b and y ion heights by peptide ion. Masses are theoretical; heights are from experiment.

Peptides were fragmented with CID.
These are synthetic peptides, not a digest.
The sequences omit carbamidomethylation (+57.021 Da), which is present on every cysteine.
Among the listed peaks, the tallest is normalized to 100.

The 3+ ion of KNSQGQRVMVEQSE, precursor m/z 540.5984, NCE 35
m/z 148.060 intensité 1 <y1>
m/z 235.092 intensité 13 <y2>
m/z 243.145 intensité 1 <b2>
m/z 258.132 intensité 1 <b5²⁺>
m/z 322.162 intensité 1 <b6²⁺>
m/z 330.177 intensité 1 <b3>
m/z 363.151 intensité 3 <y3>
m/z 400.212 intensité 2 <b7²⁺>
m/z 449.746 intensité 2 <b8²⁺>
m/z 458.236 intensité 1 <b4>
m/z 489.240 intensité 1 <y8²⁺>
m/z 492.194 intensité 21 <y4>
m/z 515.257 intensité 10 <b5>
m/z 515.267 intensité 10 <b9²⁺>
m/z 553.269 intensité 1 <y9²⁺>
m/z 564.801 intensité 21 <b10²⁺>
m/z 581.780 intensité 1 <y10²⁺>
m/z 591.262 intensité 2 <y5>
m/z 629.322 intensité 18 <b11²⁺>
m/z 643.316 intensité 1 <b6>
m/z 645.809 intensité 1 <y11²⁺>
m/z 689.325 intensité 1 <y12²⁺>
m/z 693.351 intensité 62 <b12²⁺>
m/z 722.303 intensité 1 <y6>
m/z 736.867 intensité 100 <b13²⁺>
m/z 746.346 intensité 1 <y13²⁺>
m/z 799.417 intensité 1 <b7>
m/z 821.371 intensité 1 <y7>
m/z 898.485 intensité 1 <b8>
m/z 977.472 intensité 1 <y8>
m/z 1029.526 intensité 1 <b9>
m/z 1128.594 intensité 1 <b10>
m/z 1257.637 intensité 1 <b11>

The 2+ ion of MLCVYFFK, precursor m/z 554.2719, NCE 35
m/z 245.132 intensité 14 <b2>
m/z 294.181 intensité 3 <y2>
m/z 352.194 intensité 1 <y5²⁺>
m/z 405.162 intensité 21 <b3>
m/z 432.210 intensité 21 <y6²⁺>
m/z 441.250 intensité 8 <y3>
m/z 488.752 intensité 5 <y7²⁺>
m/z 504.231 intensité 12 <b4>
m/z 604.313 intensité 45 <y4>
m/z 667.294 intensité 4 <b5>
m/z 703.381 intensité 24 <y5>
m/z 814.363 intensité 3 <b6>
m/z 863.412 intensité 100 <y6>
m/z 961.431 intensité 4 <b7>
m/z 976.496 intensité 7 <y7>

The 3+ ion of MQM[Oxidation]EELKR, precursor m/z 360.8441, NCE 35
m/z 152.111 intensité 1 <y2²⁺>
m/z 175.119 intensité 15 <y1>
m/z 208.653 intensité 28 <y3²⁺>
m/z 260.106 intensité 13 <b2>
m/z 273.174 intensité 6 <y4²⁺>
m/z 303.214 intensité 12 <y2>
m/z 337.695 intensité 10 <y5²⁺>
m/z 407.142 intensité 4 <b3>
m/z 411.213 intensité 82 <y6²⁺>
m/z 416.298 intensité 5 <y3>
m/z 453.707 intensité 10 <b7²⁺>
m/z 475.242 intensité 100 <y7²⁺>
m/z 536.184 intensité 4 <b4>
m/z 545.341 intensité 2 <y4>
m/z 665.227 intensité 4 <b5>
m/z 674.383 intensité 1 <y5>

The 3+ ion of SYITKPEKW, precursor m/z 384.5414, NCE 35
m/z 167.100 intensité 1 <y2²⁺>
m/z 205.097 intensité 1 <y1>
m/z 251.103 intensité 12 <b2>
m/z 280.147 intensité 1 <y4²⁺>
m/z 297.168 intensité 1 <b5²⁺>
m/z 333.192 intensité 1 <y2>
m/z 344.195 intensité 1 <y5²⁺>
m/z 345.695 intensité 1 <b6²⁺>
m/z 364.187 intensité 2 <b3>
m/z 394.719 intensité 7 <y6²⁺>
m/z 410.216 intensité 1 <b7²⁺>
m/z 451.261 intensité 100 <y7²⁺>
m/z 462.235 intensité 1 <y3>
m/z 465.234 intensité 1 <b4>
m/z 474.263 intensité 1 <b8²⁺>
m/z 532.792 intensité 2 <y8²⁺>
m/z 559.287 intensité 2 <y4>
m/z 593.329 intensité 1 <b5>
m/z 687.382 intensité 1 <y5>
m/z 690.382 intensité 1 <b6>
m/z 788.430 intensité 1 <y6>

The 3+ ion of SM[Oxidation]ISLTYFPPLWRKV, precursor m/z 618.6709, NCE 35
m/z 235.075 intensité 8 <b2>
m/z 246.181 intensité 1 <y2>
m/z 348.159 intensité 5 <b3>
m/z 351.227 intensité 1 <y5²⁺>
m/z 399.753 intensité 2 <y6²⁺>
m/z 402.282 intensité 2 <y3>
m/z 435.191 intensité 2 <b4>
m/z 448.279 intensité 14 <y7²⁺>
m/z 521.813 intensité 3 <y8²⁺>
m/z 548.275 intensité 2 <b5>
m/z 588.362 intensité 9 <y4>
m/z 603.345 intensité 8 <y9²⁺>
m/z 649.323 intensité 1 <b6>
m/z 653.869 intensité 12 <y10²⁺>
m/z 701.446 intensité 1 <y5>
m/z 710.411 intensité 11 <y11²⁺>
m/z 753.927 intensité 65 <y12²⁺>
m/z 798.498 intensité 4 <y6>
m/z 804.916 intensité 1 <b13²⁺>
m/z 810.469 intensité 100 <y13²⁺>
m/z 812.386 intensité 4 <b7>
m/z 868.963 intensité 3 <b14²⁺>
m/z 883.987 intensité 1 <y14²⁺>
m/z 895.551 intensité 6 <y7>
m/z 959.454 intensité 1 <b8>
m/z 1042.620 intensité 1 <y8>
m/z 1056.507 intensité 1 <b9>
m/z 1205.683 intensité 1 <y9>

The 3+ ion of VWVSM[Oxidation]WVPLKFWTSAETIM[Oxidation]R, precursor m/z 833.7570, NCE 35
m/z 268.647 intensité 2 <y4²⁺>
m/z 286.155 intensité 8 <b2>
m/z 322.154 intensité 1 <y2>
m/z 333.168 intensité 3 <y5²⁺>
m/z 368.687 intensité 3 <y6²⁺>
m/z 385.223 intensité 6 <b3>
m/z 412.203 intensité 4 <y7²⁺>
m/z 435.238 intensité 10 <y3>
m/z 472.255 intensité 20 <b4>
m/z 536.286 intensité 20 <y4>
m/z 619.291 intensité 11 <b5>
m/z 629.300 intensité 15 <y10²⁺>
m/z 665.329 intensité 39 <y5>
m/z 693.348 intensité 18 <y11²⁺>
m/z 695.373 intensité 17 <b11²⁺>
m/z 736.366 intensité 27 <y6>
m/z 788.413 intensité 40 <b12²⁺>
m/z 798.416 intensité 100 <y13²⁺>
m/z 805.370 intensité 89 <b6>
m/z 823.398 intensité 39 <y7>
m/z 847.950 intensité 11 <y14²⁺>
m/z 882.453 intensité 11 <b14²⁺>
m/z 904.439 intensité 44 <b7>
m/z 917.971 intensité 8 <b15²⁺>
m/z 924.445 intensité 50 <y8>
m/z 940.990 intensité 32 <y15²⁺>
m/z 982.492 intensité 19 <b16²⁺>
m/z 1001.491 intensité 9 <b8>
m/z 1014.508 intensité 16 <y16²⁺>
m/z 1033.016 intensité 17 <b17²⁺>
m/z 1058.024 intensité 28 <y17²⁺>
m/z 1089.558 intensité 7 <b18²⁺>
m/z 1107.558 intensité 63 <y18²⁺>
m/z 1110.525 intensité 17 <y9>
m/z 1114.575 intensité 16 <b9>
m/z 1163.076 intensité 11 <b19²⁺>
m/z 1200.598 intensité 5 <y19²⁺>
m/z 1242.670 intensité 9 <b10>
m/z 1257.593 intensité 10 <y10>
m/z 1385.688 intensité 1 <y11>
m/z 1389.739 intensité 7 <b11>
m/z 1498.772 intensité 1 <y12>
m/z 1575.818 intensité 3 <b12>
m/z 1595.825 intensité 1 <y13>
m/z 1676.866 intensité 1 <b13>
m/z 1880.973 intensité 1 <y15>